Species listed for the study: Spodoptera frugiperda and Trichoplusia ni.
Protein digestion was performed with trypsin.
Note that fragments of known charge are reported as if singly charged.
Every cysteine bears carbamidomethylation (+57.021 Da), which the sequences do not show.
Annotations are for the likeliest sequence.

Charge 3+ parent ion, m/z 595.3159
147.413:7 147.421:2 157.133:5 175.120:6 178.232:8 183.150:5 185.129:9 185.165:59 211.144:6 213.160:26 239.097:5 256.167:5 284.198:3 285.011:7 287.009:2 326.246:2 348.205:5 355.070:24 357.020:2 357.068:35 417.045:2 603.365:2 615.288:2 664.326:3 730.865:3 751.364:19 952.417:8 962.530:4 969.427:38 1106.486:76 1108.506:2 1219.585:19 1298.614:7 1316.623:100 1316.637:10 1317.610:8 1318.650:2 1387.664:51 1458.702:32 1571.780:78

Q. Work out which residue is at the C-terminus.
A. Residue: arginine (R).

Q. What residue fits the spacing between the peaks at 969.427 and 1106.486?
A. The step is 137.059; histidine (H) has residue mass 137.059 and matches it.

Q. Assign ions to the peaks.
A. 1316.623: y11, 1571.780: y14, 1106.486: y9, 185.165: a2, 1387.664: y12, 969.427: y8, 1458.702: y13, 213.160: b2, 1219.585: y10, 751.364: y7, 185.129: LA internal, 1298.614: y11-H2O, 211.144: PL internal, 175.120: y1, 183.150: PL-CO internal, 348.205: PLH internal, 256.167: LAA internal, 157.133: LA-CO internal, 664.326: y6, 284.198: VLA internal, 326.246: b3

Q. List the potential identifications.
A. LVLAAPLHW(diox)STASTER
Estimated confidence: 90%
Close rivals: nothing close

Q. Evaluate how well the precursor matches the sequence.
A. Expected m/z 595.3161; deviation -0.3 ppm.